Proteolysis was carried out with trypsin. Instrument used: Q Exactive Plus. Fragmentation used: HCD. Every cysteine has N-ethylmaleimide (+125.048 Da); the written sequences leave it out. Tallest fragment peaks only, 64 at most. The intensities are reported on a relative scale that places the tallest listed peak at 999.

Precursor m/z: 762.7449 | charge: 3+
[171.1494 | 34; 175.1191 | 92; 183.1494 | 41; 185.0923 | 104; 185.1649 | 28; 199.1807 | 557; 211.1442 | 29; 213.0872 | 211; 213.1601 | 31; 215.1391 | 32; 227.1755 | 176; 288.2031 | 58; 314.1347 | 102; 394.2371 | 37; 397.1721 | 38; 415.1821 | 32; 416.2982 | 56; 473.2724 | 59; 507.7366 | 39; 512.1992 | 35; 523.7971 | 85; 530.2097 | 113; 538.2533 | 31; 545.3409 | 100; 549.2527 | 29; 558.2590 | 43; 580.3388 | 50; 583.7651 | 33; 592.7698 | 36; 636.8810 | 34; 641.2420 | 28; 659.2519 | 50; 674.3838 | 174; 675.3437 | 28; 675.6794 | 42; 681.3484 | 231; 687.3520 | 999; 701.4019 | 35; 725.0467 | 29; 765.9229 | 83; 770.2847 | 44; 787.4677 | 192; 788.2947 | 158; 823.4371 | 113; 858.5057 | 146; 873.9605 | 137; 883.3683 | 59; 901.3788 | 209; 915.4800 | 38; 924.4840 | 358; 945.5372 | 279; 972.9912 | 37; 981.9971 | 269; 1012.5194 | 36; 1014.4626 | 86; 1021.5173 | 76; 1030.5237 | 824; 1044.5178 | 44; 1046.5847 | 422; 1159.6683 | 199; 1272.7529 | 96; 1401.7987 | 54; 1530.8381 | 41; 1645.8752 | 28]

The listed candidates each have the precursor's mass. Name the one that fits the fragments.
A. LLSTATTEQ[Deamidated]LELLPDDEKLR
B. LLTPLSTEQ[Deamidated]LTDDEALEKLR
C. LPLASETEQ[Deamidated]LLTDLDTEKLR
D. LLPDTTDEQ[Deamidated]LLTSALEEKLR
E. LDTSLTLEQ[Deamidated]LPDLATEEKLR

LLPDTTDEQ[Deamidated]LLTSALEEKLR, labeled D. For the b and y ions, the match counts are 6 for A, 7 for B, 6 for C, 28 for D and 5 for E.

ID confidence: 0.90
Labelled peaks: y1+ 175.1191 | int(LP-CO) 183.1494 | int(PD-CO) 185.0923 | a2+ 199.1807 | int(LP) 211.1442 | int(PD) 213.0872 | int(LT) 215.1391 | b2+ 227.1755 | y2+ 288.2031 | int(PDT) 314.1347 | y6++ 394.2371 | int(PDTT) 415.1821 | y3+ 416.2982 | y8++ 473.2724 | y9++ 523.7971 | int(PDTTD) 530.2097 | y4+ 545.3409 | y10++ 580.3388 | y11++ 636.8810 | int(PDTTDE) 659.2519 | y5+ 674.3838 | y18+++ 687.3520 | y12++ 701.4019 | y19+++ 725.0467 | y13++ 765.9229 | y6+ 787.4677 | y14++ 823.4371 | y7+ 858.5057 | y15++ 873.9605 | y16-H2O++ 915.4800 | y16++ 924.4840 | y8+ 945.5372 | y17-H2O++ 972.9912 | y17++ 981.9971 | b9+ 1014.4626 | y18-H2O++ 1021.5173 | y18++ 1030.5237 | y9+ 1046.5847 | y10+ 1159.6683 | y11+ 1272.7529 | y12+ 1401.7987 | y13+ 1530.8381 | y14+ 1645.8752